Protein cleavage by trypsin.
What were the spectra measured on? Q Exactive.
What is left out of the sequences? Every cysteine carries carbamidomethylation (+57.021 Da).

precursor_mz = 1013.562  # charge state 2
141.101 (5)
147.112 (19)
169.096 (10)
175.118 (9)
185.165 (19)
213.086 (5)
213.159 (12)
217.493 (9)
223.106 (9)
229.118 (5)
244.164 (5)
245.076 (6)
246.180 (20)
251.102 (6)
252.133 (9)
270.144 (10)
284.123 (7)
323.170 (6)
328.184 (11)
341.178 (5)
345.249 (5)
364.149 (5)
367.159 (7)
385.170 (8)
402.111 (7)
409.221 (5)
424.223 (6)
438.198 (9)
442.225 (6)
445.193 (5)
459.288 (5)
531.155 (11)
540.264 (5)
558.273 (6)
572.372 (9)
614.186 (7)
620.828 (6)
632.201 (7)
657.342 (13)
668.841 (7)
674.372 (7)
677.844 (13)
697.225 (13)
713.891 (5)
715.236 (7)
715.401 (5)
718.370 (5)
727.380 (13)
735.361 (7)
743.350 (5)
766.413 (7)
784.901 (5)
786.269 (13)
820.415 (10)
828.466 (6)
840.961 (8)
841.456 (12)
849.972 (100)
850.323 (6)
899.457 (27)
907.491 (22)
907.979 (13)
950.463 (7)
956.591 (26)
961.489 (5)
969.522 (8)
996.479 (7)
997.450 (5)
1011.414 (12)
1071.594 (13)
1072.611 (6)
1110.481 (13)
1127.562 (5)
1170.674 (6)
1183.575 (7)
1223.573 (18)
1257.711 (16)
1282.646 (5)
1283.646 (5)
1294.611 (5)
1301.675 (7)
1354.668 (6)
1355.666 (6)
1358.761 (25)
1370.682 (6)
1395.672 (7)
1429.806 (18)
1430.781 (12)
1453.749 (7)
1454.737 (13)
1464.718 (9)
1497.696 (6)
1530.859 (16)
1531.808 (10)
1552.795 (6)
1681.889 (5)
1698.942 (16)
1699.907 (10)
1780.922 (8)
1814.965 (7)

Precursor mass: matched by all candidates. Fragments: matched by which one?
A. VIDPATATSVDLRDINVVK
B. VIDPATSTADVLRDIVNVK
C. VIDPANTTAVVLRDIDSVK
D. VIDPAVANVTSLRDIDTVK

VIDPATATSVDLRDINVVK, choice A. How many b and y ions match? 21 for A, 16 for B, 9 for C and 9 for D.

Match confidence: 99%
Identified fragments: 147.112 y1 | 185.165 a2 | 213.159 b2 | 246.180 y2 | 252.133 int(PAT-H2O) | 270.144 int(PAT) | 284.123 int(DPA) | 328.184 b3 | 345.249 y3 | 385.170 int(DPAT) | 442.225 int(DINV) | 459.288 y4 | 572.372 y5 | 715.401 y13²⁺ | 840.961 y16-H2O²⁺ | 841.456 b16²⁺ | 849.972 y16²⁺ | 907.491 y17²⁺ | 956.591 y8 | 1170.674 y10 | 1257.711 y11 | 1358.761 y12 | 1429.806 y13 | 1454.737 b14 | 1530.859 y14 | 1681.889 b16 | 1698.942 y16 | 1780.922 b17